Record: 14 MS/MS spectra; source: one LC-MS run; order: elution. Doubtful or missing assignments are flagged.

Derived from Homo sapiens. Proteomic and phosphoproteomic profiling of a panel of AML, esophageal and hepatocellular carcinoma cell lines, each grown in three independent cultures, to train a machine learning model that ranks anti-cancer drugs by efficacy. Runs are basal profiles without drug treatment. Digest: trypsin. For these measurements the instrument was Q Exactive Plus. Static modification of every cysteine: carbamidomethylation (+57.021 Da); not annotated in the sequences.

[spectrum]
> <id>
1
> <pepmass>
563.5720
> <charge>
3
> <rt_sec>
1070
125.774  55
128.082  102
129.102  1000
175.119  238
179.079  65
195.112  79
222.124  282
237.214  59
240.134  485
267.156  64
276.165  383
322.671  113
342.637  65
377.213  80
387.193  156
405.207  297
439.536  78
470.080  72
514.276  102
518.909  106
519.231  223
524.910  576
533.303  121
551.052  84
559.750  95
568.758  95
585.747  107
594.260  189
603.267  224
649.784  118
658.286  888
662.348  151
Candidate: EKQSS[Phospho]EEEEKETR (0.65) / EKQS[Phospho]SEEEEKETR (0.35)
Fragment matches (first sequence): y1 = 175.119; b2-H2O = 240.134; y4++ = 267.156; y2 = 276.165; y5-H2O++ = 322.671; y3-H2O = 387.193; y3 = 405.207; y4 = 533.303; y9-H3PO4++ = 559.750; y10-H3PO4++ = 603.267; b11-H3PO4++ = 658.286; y5 = 662.348

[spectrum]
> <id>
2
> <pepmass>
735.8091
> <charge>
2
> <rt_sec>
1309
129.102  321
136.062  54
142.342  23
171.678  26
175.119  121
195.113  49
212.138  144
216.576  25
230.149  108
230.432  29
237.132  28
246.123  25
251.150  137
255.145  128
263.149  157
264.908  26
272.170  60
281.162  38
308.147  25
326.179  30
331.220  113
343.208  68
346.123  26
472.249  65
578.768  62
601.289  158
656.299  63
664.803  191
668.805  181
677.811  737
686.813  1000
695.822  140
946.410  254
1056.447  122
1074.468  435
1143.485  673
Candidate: KTS[Phospho]QSEEEEAPR (0.90) / KTSQS[Phospho]EEEEAPR (0.05)
Formula: C55H92N17O28P; Theoretical neutral mass: 1469.6035 Da; Residues whose order the peaks leave open: K1-T2, S5-E7
Fragment matches (first sequence): y1 = 175.119; b2-H2O = 212.138; b2 = 230.149; y2-NH3 = 255.145; y2 = 272.170; y3-NH3 = 326.179; y3 = 343.208; internal SEE = 346.123; y4 = 472.249; y5 = 601.289; p-H3PO4++ = 686.813; y8 = 946.410; y9-H2O = 1056.447; y9 = 1074.468; y10-H3PO4 = 1143.485

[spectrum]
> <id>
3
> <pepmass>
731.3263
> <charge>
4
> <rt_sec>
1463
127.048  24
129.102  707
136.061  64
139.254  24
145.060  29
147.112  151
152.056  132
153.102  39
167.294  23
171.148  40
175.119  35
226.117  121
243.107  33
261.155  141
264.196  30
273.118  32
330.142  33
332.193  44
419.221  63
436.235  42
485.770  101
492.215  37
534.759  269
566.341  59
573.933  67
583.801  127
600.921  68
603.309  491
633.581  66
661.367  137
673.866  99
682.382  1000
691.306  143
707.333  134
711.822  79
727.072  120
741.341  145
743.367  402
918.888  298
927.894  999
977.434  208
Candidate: GSQNSSEHRPPASSTSEDVKAS[Phospho]PSSANK (0.90)
Formula: C113H185N38O51P; Theoretical neutral mass: 2921.2789 Da; Residues whose order the peaks leave open: G1-S2, N4-R9, P10-S14, T15-D18, K20-S22, P23-S24
Fragment matches: b2-H2O = 127.048; y1-H2O = 129.102; b2 = 145.060; y1 = 147.112; internal QN = 243.107; y2 = 261.155; b3 = 273.118; internal SQN = 330.142; y3 = 332.193; y4 = 419.221; y9-H3PO4++ = 436.235; y10-H3PO4++ = 485.770; b9++ = 492.215; y10++ = 534.759; y6 = 603.309; y13-H2O++ = 691.306; b14++ = 711.822; p-NH3++++ = 727.072; y8-H3PO4 = 743.367; b18-H2O++ = 918.888; b18++ = 927.894; b19++ = 977.434

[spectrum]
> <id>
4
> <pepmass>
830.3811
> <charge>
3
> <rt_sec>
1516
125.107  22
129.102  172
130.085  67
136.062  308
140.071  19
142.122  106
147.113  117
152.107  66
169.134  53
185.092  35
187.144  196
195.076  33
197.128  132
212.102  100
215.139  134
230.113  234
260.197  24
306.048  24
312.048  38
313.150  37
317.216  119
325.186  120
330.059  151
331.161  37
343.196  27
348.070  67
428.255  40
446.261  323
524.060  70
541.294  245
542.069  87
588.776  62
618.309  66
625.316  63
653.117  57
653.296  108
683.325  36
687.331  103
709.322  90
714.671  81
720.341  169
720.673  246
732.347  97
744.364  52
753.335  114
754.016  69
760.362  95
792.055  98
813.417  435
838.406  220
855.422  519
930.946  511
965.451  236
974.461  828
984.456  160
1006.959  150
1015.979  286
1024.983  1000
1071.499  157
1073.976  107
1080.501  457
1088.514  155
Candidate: LTQTSGQSTHTHKEPAS[Phospho]GDEGIK (0.99)
Formula: C99H162N31O42P; Theoretical neutral mass: 2488.1231 Da; Residues whose order the peaks leave open: L1-T2, T4-S17, G18-D19
Fragment matches: y1-H2O = 129.102; y1-NH3 = 130.085; y1 = 147.113; a2 = 187.144; b2-H2O = 197.128; internal TQ-H2O = 212.102; b2 = 215.139; internal TQ = 230.113; y2 = 260.197; internal TQT-H2O = 313.150; y3 = 317.216; b3-H2O = 325.186; internal TQT = 331.161; b3 = 343.196; y4-H2O = 428.255; y4 = 446.261; y6 = 618.309; y12-H3PO4++ = 625.316; y7-H3PO4 = 687.331; y14-H3PO4++ = 744.364; b14-NH3++ = 760.362; y16-H3PO4++ = 838.406; y9-H3PO4 = 855.422; y18-H3PO4++ = 930.946; y19-H3PO4++ = 974.461; y10-H3PO4 = 984.456; y20-H3PO4++ = 1024.983; y20++ = 1073.976

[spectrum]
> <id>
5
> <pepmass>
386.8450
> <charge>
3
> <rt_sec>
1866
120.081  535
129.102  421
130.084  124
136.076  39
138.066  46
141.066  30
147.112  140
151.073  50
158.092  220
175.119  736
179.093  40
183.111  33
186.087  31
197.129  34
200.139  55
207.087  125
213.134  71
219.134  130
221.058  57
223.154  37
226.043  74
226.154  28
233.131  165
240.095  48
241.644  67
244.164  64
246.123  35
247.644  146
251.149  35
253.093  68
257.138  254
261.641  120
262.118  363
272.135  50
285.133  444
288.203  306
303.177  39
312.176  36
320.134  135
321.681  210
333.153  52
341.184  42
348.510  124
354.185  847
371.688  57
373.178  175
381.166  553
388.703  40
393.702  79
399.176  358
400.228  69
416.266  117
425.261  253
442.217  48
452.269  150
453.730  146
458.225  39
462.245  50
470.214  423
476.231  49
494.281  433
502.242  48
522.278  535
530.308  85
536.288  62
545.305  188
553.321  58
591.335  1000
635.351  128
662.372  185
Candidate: HFNAPS[Phospho]HIR (0.99)
Formula: C48H72N17O15P; Theoretical neutral mass: 1157.5131 Da; Residues whose order the peaks leave open: H1-F2, P5-S6
Fragment matches: imm. F = 120.081; y1-NH3 = 158.092; y1 = 175.119; internal NA = 186.087; y3++ = 213.134; internal HI-CO = 223.154; y4-H3PO4++ = 247.644; internal HI = 251.149; a2 = 257.138; internal FN = 262.118; b2 = 285.133; y2 = 288.203; internal FNA = 333.153; p-H3PO4+++ = 354.185; p-NH3+++ = 381.166; b3 = 399.176; y3 = 425.261; a4 = 442.217; y8-H3PO4++ = 462.245; b4 = 470.214; y4-H3PO4 = 494.281; y5-H3PO4 = 591.335; y6-H3PO4 = 662.372

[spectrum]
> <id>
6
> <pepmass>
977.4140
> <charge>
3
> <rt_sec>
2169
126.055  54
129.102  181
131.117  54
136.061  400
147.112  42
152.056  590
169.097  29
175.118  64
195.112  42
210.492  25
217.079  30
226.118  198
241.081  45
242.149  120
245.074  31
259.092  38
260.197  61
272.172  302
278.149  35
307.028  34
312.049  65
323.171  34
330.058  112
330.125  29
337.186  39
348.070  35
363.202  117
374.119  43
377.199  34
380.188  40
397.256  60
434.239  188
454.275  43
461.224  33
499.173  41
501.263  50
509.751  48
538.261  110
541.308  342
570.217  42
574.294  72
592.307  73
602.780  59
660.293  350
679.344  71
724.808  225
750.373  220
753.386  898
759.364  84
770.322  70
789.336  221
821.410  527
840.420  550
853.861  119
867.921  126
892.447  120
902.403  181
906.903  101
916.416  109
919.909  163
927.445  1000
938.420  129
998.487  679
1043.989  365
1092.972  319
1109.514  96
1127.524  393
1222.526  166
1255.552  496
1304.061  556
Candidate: GAPPPAAS[Phospho]ASAAASGGEDEEEASSPDSGHLK (0.40) / GAPPPAASASAAAS[Phospho]GGEDEEEASSPDSGHLK (0.30) / GAPPPAASAS[Phospho]AAASGGEDEEEASSPDSGHLK (0.20)
Fragment matches (first sequence): y1-H2O = 129.102; y1 = 147.112; internal AP = 169.097; internal PP = 195.112; internal ED-CO = 217.079; b3 = 226.118; internal EE-H2O = 241.081; internal ED = 245.074; internal EE = 259.092; y2 = 260.197; b4 = 323.171; internal PPAA = 337.186; internal APPP = 363.202; internal EDE = 374.119; y7++ = 377.199; y3 = 397.256; internal PPPAA = 434.239; y4 = 454.275; y5 = 541.308; y7 = 753.386; y8 = 840.420; y9 = 927.445; y10 = 998.487; y11-H2O = 1109.514; y11 = 1127.524; y27-H3PO4++ = 1255.552; y28-H3PO4++ = 1304.061

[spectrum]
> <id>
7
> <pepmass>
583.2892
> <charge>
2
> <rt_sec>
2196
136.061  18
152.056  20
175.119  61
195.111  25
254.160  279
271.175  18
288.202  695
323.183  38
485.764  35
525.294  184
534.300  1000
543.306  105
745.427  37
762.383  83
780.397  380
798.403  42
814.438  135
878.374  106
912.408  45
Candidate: RPS[Phospho]AASIDLR (0.80) / RPSAAS[Phospho]IDLR (0.10) / none of these (0.10)
Fragment matches (first sequence): y1 = 175.119; b2 = 254.160; y2-NH3 = 271.175; y2 = 288.202; b3-H3PO4 = 323.183; p-H3PO4++ = 534.300; b8-H3PO4 = 780.397; y8-H3PO4 = 814.438; b8 = 878.374; y8 = 912.408

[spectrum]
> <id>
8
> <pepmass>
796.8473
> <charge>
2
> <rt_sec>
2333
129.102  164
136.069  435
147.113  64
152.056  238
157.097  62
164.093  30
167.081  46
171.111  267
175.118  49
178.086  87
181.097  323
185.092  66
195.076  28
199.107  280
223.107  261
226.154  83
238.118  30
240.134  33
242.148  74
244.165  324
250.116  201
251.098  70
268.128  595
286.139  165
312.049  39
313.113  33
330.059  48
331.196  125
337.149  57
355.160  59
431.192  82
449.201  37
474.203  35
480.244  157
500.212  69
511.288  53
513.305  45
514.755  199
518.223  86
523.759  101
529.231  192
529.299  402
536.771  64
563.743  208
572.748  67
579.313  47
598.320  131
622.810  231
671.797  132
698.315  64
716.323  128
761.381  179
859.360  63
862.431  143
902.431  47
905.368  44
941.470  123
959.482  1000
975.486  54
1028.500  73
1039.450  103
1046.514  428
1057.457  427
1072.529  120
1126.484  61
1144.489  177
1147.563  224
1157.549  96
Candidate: YSPTSPTYS[Phospho]PTSPK (0.99)
Formula: C68H102N15O27P; Theoretical neutral mass: 1591.6807 Da; Residues whose order the peaks leave open: Y1-S2, P3-T4, P6-T7, Y8-S9, P10-T11
Fragment matches: y1-H2O = 129.102; y1 = 147.113; internal SP-CO = 157.097; internal SP-H2O = 167.081; internal PT-CO = 171.111; internal PT-H2O = 181.097; internal SP = 185.092; internal PT = 199.107; a2 = 223.107; y2-H2O = 226.154; y2 = 244.165; b2 = 251.098; internal SPT-H2O = 268.128; internal SPT = 286.139; y3 = 331.196; b4-H2O = 431.192; b4 = 449.201; y9-H3PO4++ = 480.244; y5-H2O = 511.288; b5-H2O = 518.223; y10-H3PO4++ = 523.759; y9++ = 529.231; y5 = 529.299; y10-H2O++ = 563.743; y10++ = 572.748; y6-H3PO4 = 598.320; y12-H3PO4++ = 622.810; y12++ = 671.797; b7-H2O = 716.323; y7-H3PO4 = 761.381; y7 = 859.360; y8-H3PO4 = 862.431; y9-H3PO4 = 959.482; y9-H2O = 1039.450; y10-H3PO4 = 1046.514; y9 = 1057.457; y10-H2O = 1126.484; y10 = 1144.489; y11-H3PO4 = 1147.563

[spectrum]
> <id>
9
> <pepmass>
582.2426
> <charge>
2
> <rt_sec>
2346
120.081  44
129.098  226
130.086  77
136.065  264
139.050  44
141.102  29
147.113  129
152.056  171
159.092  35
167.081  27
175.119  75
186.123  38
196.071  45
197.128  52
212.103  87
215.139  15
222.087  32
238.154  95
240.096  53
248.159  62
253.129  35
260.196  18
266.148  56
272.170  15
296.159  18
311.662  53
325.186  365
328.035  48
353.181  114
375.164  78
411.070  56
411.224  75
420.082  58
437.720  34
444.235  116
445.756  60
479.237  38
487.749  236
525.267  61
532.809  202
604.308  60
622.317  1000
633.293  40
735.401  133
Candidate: S[Phospho]CTLPNYTK (0.98)
Formula: C46H75N12O19PS; Theoretical neutral mass: 1162.4730 Da; Residues whose order the peaks leave open: S1-C2
Fragment matches: y1-NH3 = 130.086; y1 = 147.113; y2 = 248.159; y5++ = 311.662; internal LPN = 325.186; b2 = 328.035; internal PNY = 375.164; b3-H2O = 411.070; y3 = 411.224; y4 = 525.267; y5-H2O = 604.308; y5 = 622.317; y6 = 735.401

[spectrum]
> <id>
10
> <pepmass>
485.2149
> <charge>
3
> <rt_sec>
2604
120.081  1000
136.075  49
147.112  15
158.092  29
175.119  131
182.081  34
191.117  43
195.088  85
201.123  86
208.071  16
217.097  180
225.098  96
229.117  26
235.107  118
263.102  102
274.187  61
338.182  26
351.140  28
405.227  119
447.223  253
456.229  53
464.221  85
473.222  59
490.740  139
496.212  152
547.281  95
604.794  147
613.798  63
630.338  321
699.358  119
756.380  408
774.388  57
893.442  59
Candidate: FDLSHGS[Phospho]PQMVR (0.99)
Formula: C59H93N18O21PS; Theoretical neutral mass: 1452.6221 Da; Residues whose order the peaks leave open: F1-D2, L3-S4, H5-S7, P8-Q9
Fragment matches: imm. F = 120.081; y1-NH3 = 158.092; y1 = 175.119; internal HG = 195.088; internal LS = 201.123; internal SH = 225.098; internal DL = 229.117; a2 = 235.107; b2 = 263.102; y2 = 274.187; internal LSH = 338.182; y3 = 405.227; y8-H3PO4++ = 447.223; internal PQMV = 456.229; y9-H3PO4++ = 490.740; y8++ = 496.212; y10-H3PO4++ = 547.281; y11-H3PO4++ = 604.794; y5 = 630.338; y6-H3PO4 = 699.358; y7-H3PO4 = 756.380; y8-H3PO4 = 893.442

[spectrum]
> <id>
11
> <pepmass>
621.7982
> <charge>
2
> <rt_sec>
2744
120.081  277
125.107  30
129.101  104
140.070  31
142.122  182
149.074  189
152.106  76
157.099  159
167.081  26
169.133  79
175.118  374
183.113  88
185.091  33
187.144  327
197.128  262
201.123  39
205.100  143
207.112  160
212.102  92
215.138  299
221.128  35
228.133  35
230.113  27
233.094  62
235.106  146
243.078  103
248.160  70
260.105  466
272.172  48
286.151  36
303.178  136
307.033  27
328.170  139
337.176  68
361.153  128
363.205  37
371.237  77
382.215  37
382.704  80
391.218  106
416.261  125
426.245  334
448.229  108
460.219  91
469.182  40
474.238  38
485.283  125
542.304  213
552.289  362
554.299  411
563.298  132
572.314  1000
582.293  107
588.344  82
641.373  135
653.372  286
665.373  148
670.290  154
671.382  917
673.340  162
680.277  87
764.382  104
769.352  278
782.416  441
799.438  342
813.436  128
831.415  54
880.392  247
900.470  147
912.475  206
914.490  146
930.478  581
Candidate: LTMQVSS[Phospho]LQR (0.95) / LTMQVS[Phospho]SLQR (0.05)
Formula: C48H88N15O19PS; Theoretical neutral mass: 1241.5839 Da; Residues whose order the peaks leave open: L1-T2, M3-Q4, S6-S7
Fragment matches (first sequence): y1 = 175.118; a2 = 187.144; b2-H2O = 197.128; internal TM-CO = 205.100; b2 = 215.138; internal QV = 228.133; internal TM = 233.094; internal MQ = 260.105; y2-NH3 = 286.151; y2 = 303.178; b3-H2O = 328.170; internal TMQ = 361.153; y3 = 416.261; internal TMQV = 460.219; b4 = 474.238; y4-H3PO4 = 485.283; y5-H3PO4 = 572.314; y5 = 670.290; y6-H3PO4 = 671.382; y6 = 769.352; y7-H3PO4 = 799.438; y7-NH3 = 880.392; y8-H3PO4 = 930.478

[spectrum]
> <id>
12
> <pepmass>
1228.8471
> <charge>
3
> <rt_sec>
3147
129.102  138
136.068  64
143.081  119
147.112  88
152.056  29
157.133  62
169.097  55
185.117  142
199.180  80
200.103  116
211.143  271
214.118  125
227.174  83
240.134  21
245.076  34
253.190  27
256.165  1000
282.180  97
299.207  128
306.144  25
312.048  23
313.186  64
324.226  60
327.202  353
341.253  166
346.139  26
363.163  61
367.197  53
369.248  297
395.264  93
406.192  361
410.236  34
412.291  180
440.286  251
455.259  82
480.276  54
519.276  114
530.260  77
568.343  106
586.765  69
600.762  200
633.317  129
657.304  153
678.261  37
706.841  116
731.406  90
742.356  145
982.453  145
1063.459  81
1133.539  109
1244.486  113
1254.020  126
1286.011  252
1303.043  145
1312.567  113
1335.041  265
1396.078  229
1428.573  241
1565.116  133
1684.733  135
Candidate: AALLAQYADVT[Phospho]DEEDEADEKDDSGATTM[Oxidation]NIGSDK (0.85) / none of these (0.15)
Formula: C146H231N38O69PS; Theoretical neutral mass: 3683.5193 Da; Residues whose order the peaks leave open: A8-D18, E19-D22, S23-A25, T26-M28, G31-D33
Fragment matches: y1-H2O = 129.102; b2 = 143.081; y1 = 147.112; internal LL-CO = 199.180; internal AQ = 200.103; internal LL = 227.174; internal DE = 245.076; b3 = 256.165; internal LAQ = 313.186; a4 = 341.253; internal AQY = 363.163; b4 = 369.248; y4 = 406.192; a5 = 412.291; b5 = 440.286; y5 = 519.276; b6 = 568.343; y6 = 633.317; b7 = 731.406; y9 = 982.453; y12-CH4SO = 1133.539; b22++ = 1244.486; y24-H3PO4++ = 1286.011; b25-H3PO4++ = 1303.043; y27-H3PO4++ = 1428.573; y16 = 1684.733

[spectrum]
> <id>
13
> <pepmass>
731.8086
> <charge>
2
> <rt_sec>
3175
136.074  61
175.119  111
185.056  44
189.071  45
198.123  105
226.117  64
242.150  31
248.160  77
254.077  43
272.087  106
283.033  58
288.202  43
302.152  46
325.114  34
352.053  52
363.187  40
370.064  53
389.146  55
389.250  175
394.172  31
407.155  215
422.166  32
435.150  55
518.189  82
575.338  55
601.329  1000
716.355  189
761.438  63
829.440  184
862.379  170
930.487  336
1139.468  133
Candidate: S[Phospho]DSYTLDPDTLR (0.90) / SDS[Phospho]YTLDPDTLR (0.10)
Formula: C58H92N15O27P; Theoretical neutral mass: 1461.6025 Da; Residues whose order the peaks leave open: S1-D2, P8-D9
Fragment matches (first sequence): imm. Y = 136.074; y1 = 175.119; b2-H3PO4 = 185.056; b3-H3PO4 = 272.087; b2 = 283.033; y2 = 288.202; b3-H2O = 352.053; b3 = 370.064; y3 = 389.250; b4-H3PO4 = 435.150; y5 = 601.329; y6 = 716.355; y7 = 829.440; y8 = 930.487

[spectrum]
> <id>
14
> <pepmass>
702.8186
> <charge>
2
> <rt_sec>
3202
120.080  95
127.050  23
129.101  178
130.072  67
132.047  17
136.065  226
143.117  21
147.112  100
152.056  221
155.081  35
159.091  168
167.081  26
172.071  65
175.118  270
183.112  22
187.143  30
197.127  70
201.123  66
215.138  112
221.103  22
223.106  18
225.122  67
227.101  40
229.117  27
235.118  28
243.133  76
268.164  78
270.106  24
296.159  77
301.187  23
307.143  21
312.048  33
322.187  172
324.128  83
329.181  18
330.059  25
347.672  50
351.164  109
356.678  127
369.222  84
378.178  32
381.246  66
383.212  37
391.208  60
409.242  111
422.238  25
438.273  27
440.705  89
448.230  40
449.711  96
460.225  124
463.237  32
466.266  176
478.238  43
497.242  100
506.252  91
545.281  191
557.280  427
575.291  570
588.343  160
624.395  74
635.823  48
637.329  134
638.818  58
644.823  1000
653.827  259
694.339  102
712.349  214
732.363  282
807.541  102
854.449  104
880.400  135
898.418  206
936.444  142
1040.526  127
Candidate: [Gln->pyro-Glu]-QAILGEHPSS[Phospho]FR (0.80) / [Gln->pyro-Glu]-QAILGEHPS[Phospho]SFR (0.20)
Fragment matches (first sequence): imm. F = 120.080; a2 = 155.081; y1 = 175.118; a3 = 268.164; b3 = 296.159; y2 = 322.187; internal GEH = 324.128; y6-H3PO4++ = 356.678; a4 = 381.246; y3-H3PO4 = 391.208; b4 = 409.242; y8-H3PO4++ = 449.711; b5 = 466.266; y4-H3PO4 = 478.238; y9-H3PO4++ = 506.252; y5-H3PO4 = 575.291; p-H3PO4++ = 653.827; y6-H3PO4 = 712.349; b7 = 732.363; y8-H3PO4 = 898.418